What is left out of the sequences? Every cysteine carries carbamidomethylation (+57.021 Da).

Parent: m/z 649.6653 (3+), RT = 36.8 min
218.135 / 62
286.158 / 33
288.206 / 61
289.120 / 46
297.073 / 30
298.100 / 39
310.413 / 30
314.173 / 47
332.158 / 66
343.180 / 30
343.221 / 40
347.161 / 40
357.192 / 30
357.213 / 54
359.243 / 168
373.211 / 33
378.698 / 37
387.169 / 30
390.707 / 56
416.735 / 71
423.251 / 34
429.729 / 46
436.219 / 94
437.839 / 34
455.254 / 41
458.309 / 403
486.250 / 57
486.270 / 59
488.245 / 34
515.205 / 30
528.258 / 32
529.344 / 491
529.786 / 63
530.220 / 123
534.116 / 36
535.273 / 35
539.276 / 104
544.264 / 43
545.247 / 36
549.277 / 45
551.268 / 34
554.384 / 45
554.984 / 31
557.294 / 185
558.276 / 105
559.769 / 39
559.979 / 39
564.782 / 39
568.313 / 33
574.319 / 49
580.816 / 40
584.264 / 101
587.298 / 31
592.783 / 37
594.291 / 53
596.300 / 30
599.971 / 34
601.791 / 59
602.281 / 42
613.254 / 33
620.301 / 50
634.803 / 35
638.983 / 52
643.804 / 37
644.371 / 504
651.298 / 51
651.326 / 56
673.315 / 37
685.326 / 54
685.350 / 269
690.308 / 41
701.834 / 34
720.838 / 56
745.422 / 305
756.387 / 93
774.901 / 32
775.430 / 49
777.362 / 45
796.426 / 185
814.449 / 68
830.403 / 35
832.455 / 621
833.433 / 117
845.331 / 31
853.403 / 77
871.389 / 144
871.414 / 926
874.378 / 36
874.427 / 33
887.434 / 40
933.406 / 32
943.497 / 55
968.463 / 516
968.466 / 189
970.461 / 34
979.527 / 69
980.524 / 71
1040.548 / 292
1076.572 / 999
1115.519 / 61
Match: KDLEAQADPFSTDAVALR (prob. 99%)
Modified residues: none; Elemental formula: C84H135N23O30; Share of listed intensity explained: 64%; Cleavages seen: 14 of 17; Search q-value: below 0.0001; From protein: Cytochrome cbb3 oxidase, cytochrome c subunit ccoO (ccoO, A0A0H3C6N3)
Peak annotations: {"288.21": "y2", "314.17": "y6-NH3(2+)", "332.16": "PFS internal", "343.18": "b6(2+)", "357.21": "b3", "359.24": "y3", "373.21": "y7(2+)", "378.70": "b7(2+)", "416.74": "y8(2+)", "436.22": "b8(2+)", "458.31": "y4", "486.25": "b4", "529.34": "y5", "529.79": "y10-H2O(2+)", "539.28": "b5-H2O", "549.28": "b10-H2O(2+)", "557.29": "b5", "558.28": "b10(2+)", "587.30": "y11-H2O(2+)", "592.78": "b11-H2O(2+)", "596.30": "y11(2+)", "601.79": "b11(2+)", "643.80": "b12-NH3(2+)", "644.37": "y6", "685.35": "b6", "745.42": "y7", "756.39": "b7", "814.45": "y8-H2O", "830.40": "b16(2+)", "832.46": "y8", "853.40": "b8-H2O", "871.41": "b8", "968.47": "b9", "979.53": "y9", "980.52": "y9+i", "1076.57": "y10", "1115.52": "b10"}

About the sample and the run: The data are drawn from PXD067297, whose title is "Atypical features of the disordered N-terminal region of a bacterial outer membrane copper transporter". The sample originates from Caulobacter vibrioides NA1000. Conditions of this sample: strain: NA1000; medium: PYE. The digesting enzyme was trypsin. For these measurements the instrument was timsTOF Pro.